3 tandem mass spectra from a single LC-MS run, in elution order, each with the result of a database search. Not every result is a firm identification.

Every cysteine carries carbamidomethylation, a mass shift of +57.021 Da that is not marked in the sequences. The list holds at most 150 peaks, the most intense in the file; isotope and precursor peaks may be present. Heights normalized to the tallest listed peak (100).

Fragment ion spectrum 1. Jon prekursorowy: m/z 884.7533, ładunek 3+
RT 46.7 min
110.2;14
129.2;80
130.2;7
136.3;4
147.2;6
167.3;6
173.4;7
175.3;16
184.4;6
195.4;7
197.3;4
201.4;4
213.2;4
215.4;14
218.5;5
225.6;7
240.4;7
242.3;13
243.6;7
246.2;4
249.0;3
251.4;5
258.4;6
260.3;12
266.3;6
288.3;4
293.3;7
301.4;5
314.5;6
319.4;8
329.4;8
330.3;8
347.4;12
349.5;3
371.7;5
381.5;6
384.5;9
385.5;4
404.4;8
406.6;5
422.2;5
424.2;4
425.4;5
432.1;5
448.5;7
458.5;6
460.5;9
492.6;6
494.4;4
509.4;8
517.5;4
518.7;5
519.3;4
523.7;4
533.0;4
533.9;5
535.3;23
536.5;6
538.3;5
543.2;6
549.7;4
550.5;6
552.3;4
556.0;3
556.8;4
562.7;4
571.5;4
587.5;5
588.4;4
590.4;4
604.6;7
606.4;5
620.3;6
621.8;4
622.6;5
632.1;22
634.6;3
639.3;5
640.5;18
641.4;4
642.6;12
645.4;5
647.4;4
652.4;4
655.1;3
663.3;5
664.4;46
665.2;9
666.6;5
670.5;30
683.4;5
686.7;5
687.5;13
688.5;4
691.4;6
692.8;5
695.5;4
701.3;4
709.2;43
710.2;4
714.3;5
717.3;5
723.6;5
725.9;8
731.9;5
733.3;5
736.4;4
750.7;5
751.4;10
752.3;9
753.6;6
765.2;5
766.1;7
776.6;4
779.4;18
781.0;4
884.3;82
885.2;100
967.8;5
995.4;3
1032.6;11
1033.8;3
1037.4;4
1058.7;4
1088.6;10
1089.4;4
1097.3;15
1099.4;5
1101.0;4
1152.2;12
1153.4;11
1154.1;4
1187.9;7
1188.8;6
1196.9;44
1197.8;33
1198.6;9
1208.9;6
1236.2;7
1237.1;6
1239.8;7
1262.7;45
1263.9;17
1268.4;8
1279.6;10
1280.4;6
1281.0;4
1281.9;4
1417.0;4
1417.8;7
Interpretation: KMSIQEYELIHQDKEDESCLR picked at isotope +1 [favoured] or KMSIQ[Deamidated]EYELIHQDKEDESCLR [outside chance] or KMSIQEYELIHQ[Deamidated]DKEDESCLR [outside chance]
From protein: Phosducin (Pdc, Q9QW08)
Location: 69-89
Measured neutral mass: 2651.238 Da (M+1 peak)
Peak assignments (best match):
- H immonium, 110.2
- Y immonium, 136.3
- y1, 175.3
- b2-H2O, 242.3
- b2, 260.3
- y2, 288.3
- a3, 319.4
- b3-H2O, 329.4
- b3, 347.4
- y3, 448.5
- b4, 460.5
- y4, 535.3
- y10++, 640.5
- y5, 664.4
- y5 iso1, 665.2
- y11++, 709.2
- b6, 717.3
- y6, 779.4
- y16++, 1032.6
- y19++, 1196.9
- y10, 1279.6
- y10 iso1, 1280.4

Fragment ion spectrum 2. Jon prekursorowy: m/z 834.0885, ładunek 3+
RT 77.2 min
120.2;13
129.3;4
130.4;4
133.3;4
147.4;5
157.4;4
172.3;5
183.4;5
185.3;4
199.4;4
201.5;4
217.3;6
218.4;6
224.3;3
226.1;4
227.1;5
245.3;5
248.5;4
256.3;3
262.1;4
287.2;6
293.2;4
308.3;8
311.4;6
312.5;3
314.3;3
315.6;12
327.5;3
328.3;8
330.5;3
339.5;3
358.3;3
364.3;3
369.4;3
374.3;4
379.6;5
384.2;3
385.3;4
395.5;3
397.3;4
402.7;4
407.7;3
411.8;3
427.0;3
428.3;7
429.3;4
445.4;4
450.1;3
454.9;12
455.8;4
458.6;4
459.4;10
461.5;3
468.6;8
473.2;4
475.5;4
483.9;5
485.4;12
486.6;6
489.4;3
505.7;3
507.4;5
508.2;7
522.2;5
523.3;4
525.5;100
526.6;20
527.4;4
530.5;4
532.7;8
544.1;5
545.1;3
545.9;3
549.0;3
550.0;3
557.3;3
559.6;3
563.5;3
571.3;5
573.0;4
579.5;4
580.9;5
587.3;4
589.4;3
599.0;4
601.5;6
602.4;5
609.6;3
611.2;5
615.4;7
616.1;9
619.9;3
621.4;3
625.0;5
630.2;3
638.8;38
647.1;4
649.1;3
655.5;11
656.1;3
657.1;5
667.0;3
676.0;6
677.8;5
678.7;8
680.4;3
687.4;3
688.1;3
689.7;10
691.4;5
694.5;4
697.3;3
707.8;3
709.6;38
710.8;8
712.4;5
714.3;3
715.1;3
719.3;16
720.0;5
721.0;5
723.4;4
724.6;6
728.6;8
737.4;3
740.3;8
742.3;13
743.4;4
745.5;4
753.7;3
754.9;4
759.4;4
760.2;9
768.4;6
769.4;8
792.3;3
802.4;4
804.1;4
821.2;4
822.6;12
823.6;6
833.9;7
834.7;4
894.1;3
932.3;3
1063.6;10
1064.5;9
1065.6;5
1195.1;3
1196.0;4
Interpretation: HGPDTFFNFPGCSAAAIALPPIAK picked at isotope +1 [probable] or HGPDTFFN[Deamidated]FPGCSAAAIALPPIAK [outside chance]
Elemental formula: C116H171N29O31S
Explained intensity: 28%
Bonds covered: 8 of 23
From protein: Neurobeachin (Nbea, Q9EPN1)
Location: 217-240
Measured neutral mass: 2499.244 Da (M+1 peak)
Peak assignments (best match):
- F immonium, 120.2
- y2, 218.4
- b6++, 328.3
- y5, 525.5
- y5 iso1, 526.6
- b6, 655.5
- b12++, 689.7
- y7, 709.6
- y7 iso1, 710.8
- y15++, 719.3
- b7, 802.4
- y8, 822.6
- y8 iso1, 823.6
- b9, 1063.6

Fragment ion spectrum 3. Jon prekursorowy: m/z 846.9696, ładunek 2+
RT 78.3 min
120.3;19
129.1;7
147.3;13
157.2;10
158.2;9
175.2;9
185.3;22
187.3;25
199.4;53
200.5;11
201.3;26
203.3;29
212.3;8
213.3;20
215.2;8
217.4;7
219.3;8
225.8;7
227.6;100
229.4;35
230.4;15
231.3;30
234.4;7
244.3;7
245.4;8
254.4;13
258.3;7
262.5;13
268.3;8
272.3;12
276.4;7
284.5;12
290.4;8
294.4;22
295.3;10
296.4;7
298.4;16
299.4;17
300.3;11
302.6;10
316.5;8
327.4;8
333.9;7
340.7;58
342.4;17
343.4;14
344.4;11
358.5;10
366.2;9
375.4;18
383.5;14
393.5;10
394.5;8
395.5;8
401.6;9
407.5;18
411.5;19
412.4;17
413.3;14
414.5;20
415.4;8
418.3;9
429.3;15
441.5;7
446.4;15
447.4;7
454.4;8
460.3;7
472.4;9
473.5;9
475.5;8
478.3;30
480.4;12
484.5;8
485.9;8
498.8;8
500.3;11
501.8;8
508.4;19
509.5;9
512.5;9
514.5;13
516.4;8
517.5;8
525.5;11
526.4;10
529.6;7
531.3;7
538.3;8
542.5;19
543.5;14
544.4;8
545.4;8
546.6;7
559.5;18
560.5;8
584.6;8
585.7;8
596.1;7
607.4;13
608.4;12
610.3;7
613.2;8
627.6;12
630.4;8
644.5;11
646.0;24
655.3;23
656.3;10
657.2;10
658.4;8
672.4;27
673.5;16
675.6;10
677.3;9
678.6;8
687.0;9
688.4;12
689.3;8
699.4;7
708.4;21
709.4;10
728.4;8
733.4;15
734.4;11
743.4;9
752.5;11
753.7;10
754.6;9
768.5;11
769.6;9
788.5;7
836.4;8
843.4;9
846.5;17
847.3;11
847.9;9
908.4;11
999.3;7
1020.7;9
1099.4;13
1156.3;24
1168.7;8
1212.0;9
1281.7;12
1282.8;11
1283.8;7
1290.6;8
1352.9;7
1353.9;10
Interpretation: ILLAN[Deamidated]FLAQTEALM[Oxidation]K [favoured] or ILLANFLAQTEALM[Oxidation]K picked at isotope +1 [outside chance] or ILLANFLAQ[Deamidated]TEALM[Oxidation]K [outside chance]
Measured neutral mass: 1691.925 Da
Peak assignments (best match):
- F immonium, 120.3
- y1, 147.3
- a2, 199.4
- b2, 227.6
- y2-H2O, 276.4
- y2, 294.4
- b3, 340.7
- a4, 383.5
- b4-H2O, 393.5
- y3, 407.5
- b4, 411.5
- b5-H2O, 508.4
- y10++, 584.6
- y5, 607.4
- y6, 708.4
- y6 iso1, 709.4
- y9, 1020.7
- y12, 1353.9

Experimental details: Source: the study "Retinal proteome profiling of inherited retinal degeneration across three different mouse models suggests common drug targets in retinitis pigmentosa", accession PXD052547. The sample was obtained from Mus musculus. Conditions of this sample: material: retina; genotype: RhoP23H/WT heterozygous; health: retinitis pigmentosa model (autosomal dominant). The protein sample was treated with trypsin for digestion. MS2 spectra: HCD, acquired on Orbitrap Fusion Lumos. Fragment masses are of low resolution, good to about 0.5 m/z.